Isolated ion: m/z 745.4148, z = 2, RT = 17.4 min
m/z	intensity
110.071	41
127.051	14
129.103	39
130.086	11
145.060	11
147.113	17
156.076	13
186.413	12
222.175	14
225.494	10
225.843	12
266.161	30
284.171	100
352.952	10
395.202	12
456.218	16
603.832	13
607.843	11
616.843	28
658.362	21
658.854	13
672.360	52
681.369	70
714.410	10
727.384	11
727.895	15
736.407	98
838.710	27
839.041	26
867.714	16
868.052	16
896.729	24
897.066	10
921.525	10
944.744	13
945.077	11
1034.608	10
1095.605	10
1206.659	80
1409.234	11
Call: KEHTGRLVIGDHK (99%)
Modifications: none; From protein: Small acidic protein (SMAP, O00193); Organism: Homo sapiens
What each peak is:
110.071 → imm H
129.103 → y1-H2O
130.086 → y1-NH3
147.113 → y1
266.161 → y2-H2O
284.171 → y2
395.202 → b3
456.218 → y4
603.832 → b11++
607.843 → y11-H2O++
616.843 → y11++
672.360 → b12++
681.369 → y12++
736.407 → prec-H2O++
921.525 → b8
1034.608 → b9
1206.659 → b11

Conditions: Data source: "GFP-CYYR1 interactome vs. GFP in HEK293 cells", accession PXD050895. The origin of the sample is Homo sapiens. Recorded for this sample: strain: HEK293; material: cell lysate; extract: GFP-Trap affinity pull-down. Protease for the digest: trypsin. The fragmentation method was HCD, and the measurements were made on Q Exactive HF-X.